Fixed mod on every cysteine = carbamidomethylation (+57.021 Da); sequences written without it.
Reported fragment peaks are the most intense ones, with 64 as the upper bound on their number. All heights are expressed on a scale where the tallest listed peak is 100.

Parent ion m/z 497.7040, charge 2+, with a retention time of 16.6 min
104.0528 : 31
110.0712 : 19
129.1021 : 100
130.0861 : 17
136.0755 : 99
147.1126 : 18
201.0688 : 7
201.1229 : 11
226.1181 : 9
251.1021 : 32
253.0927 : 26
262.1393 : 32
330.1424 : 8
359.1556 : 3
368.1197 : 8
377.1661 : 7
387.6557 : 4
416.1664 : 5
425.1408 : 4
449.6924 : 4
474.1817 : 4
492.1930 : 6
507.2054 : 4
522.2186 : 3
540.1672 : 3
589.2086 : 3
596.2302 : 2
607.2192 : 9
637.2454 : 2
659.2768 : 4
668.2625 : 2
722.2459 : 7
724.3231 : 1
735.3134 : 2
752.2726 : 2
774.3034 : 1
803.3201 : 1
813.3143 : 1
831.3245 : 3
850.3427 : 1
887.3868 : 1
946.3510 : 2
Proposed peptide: (+42.01)-FPTDDDDK, probability 99%
Formula: C42H59N9O19
Monoisotopic mass: 993.3927 Da
Mass error: +0.7 ppm
Bonds covered: 5 of 7
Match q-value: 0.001
Protein: Trypsin (P00761)
Location: 1-8
Species: Sus scrofa
Observed mass: 993.393 Da
Residues the ladder does not order: F1-T3
Ions assigned: y1 +K = 147.1126, y2 +D = 262.1393, y3 +D = 377.1661, y4 +D = 492.1930, y5 +D = 607.2192, y1-H2O = 129.1021, y1-NH3 = 130.0861, y3-H2O = 359.1556, y4-H2O = 474.1817, y5-H2O = 589.2086

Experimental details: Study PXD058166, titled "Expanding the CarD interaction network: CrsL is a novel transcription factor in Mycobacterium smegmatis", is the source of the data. Sample origin: Mycolicibacterium smegmatis. Sample details: material: cells; genotype: CarD-FLAG; treatment: anhydrotetracycline induction; dose: 1 ng/mL anhydrotetracycline; time: stationary phase (24 h); medium: Middlebrook 7H9 with 0.2% glycerol and 0.05% Tween 80; extract: anti-FLAG immunoprecipitation eluate. The protein sample was treated with trypsin for digestion. Instrument: Orbitrap Fusion Lumos (fragmentation by HCD).